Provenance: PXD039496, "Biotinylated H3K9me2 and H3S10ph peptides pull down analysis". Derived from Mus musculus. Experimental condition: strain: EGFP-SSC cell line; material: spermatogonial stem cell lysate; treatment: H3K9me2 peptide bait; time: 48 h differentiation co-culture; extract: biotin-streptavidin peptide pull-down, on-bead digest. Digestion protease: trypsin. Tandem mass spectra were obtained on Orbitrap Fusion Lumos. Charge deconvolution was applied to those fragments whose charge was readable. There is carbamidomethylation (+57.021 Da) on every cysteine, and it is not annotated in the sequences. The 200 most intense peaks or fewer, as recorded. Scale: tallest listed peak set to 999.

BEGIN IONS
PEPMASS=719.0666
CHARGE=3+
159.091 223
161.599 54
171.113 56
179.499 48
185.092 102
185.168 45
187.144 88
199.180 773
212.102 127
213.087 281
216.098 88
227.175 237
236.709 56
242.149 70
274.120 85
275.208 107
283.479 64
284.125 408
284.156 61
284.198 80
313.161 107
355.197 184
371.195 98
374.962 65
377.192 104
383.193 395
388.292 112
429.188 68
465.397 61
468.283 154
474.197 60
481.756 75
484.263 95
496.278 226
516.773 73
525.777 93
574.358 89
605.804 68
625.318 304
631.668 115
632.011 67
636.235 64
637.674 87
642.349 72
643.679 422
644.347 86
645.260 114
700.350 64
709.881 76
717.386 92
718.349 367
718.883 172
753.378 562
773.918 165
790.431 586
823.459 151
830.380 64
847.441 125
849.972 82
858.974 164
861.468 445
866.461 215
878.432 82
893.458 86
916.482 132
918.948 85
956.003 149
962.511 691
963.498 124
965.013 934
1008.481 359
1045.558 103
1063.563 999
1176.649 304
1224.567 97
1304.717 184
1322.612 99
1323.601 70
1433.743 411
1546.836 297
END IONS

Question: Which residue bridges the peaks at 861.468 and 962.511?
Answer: The peaks are 101.043 apart, matching threonine (T) with residue mass 101.048.

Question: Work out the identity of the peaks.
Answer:
275.21	y2 +KK
388.29	y3 +I
574.36	y5 +AD
790.43	y7 +SE
861.47	y8 +A
962.51	y9 +T
481.76	y9++
1063.56	y10 +T
1176.65	y11 +L
1304.72	y12 +Q
1433.74	y13 +E
717.39	y13++
1546.84	y14 +L
773.92	y14++
823.46	y15++ +V
858.97	y16++ +A
916.48	y17++ +D
965.01	y18++ +P
643.68	y18+++
227.18	b2 +LL
1045.56	y10-H2O
644.35	y12-NH3++
849.97	y16-H2O++
956.00	y18-H2O++
199.18	a2
171.11	int(AV)
185.09	int(PD-CO)
213.09	int(PD)
242.15	int(QL)
284.13	int(PDA)
284.20	int(AVL)
371.20	int(LEQ)
383.19	int(PDAV)
496.28	int(PDAVL)
625.32	int(PDAVLE)

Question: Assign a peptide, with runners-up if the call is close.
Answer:
  LLPDAVLEQLTTASEADIKK: secure